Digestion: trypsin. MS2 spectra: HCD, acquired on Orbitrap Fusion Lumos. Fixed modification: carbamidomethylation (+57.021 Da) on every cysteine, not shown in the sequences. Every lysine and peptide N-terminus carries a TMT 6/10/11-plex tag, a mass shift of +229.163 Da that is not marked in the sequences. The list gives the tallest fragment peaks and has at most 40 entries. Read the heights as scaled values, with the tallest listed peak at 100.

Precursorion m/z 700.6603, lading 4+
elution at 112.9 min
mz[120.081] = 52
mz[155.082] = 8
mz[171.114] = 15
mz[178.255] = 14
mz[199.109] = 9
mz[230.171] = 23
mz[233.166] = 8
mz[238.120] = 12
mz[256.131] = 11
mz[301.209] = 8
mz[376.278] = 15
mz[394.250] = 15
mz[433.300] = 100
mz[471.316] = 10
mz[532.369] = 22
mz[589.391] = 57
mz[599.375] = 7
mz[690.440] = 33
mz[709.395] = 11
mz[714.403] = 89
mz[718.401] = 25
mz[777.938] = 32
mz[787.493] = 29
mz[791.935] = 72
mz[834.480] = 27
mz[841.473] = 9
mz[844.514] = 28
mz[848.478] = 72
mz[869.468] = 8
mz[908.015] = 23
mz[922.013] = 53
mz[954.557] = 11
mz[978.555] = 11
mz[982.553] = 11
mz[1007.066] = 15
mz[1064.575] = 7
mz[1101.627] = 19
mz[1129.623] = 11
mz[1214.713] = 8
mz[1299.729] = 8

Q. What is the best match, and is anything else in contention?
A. AGLQDPNRPLGSFLFLGPTGVGK
Conf.: 99%
Other possibilities: none close

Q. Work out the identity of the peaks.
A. 120.08: imm. F, 155.08: int(GP), 171.11: int(GL), 199.11: int(PT), 230.17: tag ion, 238.12: int(GPT-H2O), 256.13: int(GPT), 301.21: b_1, 376.28: y_1, 394.25: y_6++, 433.30: y_2, 471.32: b_3, 532.37: y_3, 589.39: y_4, 599.38: b_4, 690.44: y_5, 709.40: b_12-H2O++, 714.40: b_5, 718.40: b_12++, 787.49: y_6, 791.94: b_13++, 844.51: y_7, 848.48: b_14++, 922.01: b_15++, 978.56: b_16++, 1007.07: b_17++, 1064.58: b_8-NH3

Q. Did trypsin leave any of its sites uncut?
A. Zero missed sites.